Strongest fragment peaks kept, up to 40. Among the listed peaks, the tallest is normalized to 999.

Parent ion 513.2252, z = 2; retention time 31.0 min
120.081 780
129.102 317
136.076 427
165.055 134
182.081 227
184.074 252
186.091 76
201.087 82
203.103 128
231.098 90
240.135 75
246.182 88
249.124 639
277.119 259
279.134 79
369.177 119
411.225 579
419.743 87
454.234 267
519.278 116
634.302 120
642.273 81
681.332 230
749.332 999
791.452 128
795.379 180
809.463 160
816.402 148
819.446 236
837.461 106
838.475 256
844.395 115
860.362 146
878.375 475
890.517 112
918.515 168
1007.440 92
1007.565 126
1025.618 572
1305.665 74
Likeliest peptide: FEDDGSEKV
Conf.: 0.85
Lower-ranked matches: FEDDDGSLK, 0.15
The evidence is split between these peptides.
Modifications: none
Intensity explained: 39%
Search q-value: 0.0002
Source protein: 17S U2 SnRNP complex component HTATSF1 (HTATSF1, O43719)
Location: 602-610
Order not fixed by the main ion series: G5-E7, K8-V9
Peaks accounted for (top candidate):
* 246.18 = y2
* 519.28 = y5
* 634.30 = y6
* 749.33 = y7
* 878.38 = y8
* 277.12 = b2
* 860.36 = y8-H2O
* 249.12 = a2
* 120.08 = imm. F

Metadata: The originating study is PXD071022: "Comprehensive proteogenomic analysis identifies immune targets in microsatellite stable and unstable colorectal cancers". Sampled organism(s): Homo sapiens. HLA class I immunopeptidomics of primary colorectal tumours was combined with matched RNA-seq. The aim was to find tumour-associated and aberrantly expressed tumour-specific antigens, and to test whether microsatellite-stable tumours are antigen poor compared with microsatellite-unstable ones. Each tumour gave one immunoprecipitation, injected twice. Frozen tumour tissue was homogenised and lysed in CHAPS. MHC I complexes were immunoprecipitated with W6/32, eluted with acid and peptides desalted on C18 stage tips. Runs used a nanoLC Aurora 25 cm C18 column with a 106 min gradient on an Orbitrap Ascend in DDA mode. Experimental condition: material: primary tumor tissue (large intestine); clinical group: mucinous adenocarcinoma; extract: HLA class I peptides (W6/32 immunoprecipitation). Data were acquired on peptides that had not been treated with a protease. The instrument was Orbitrap Ascend.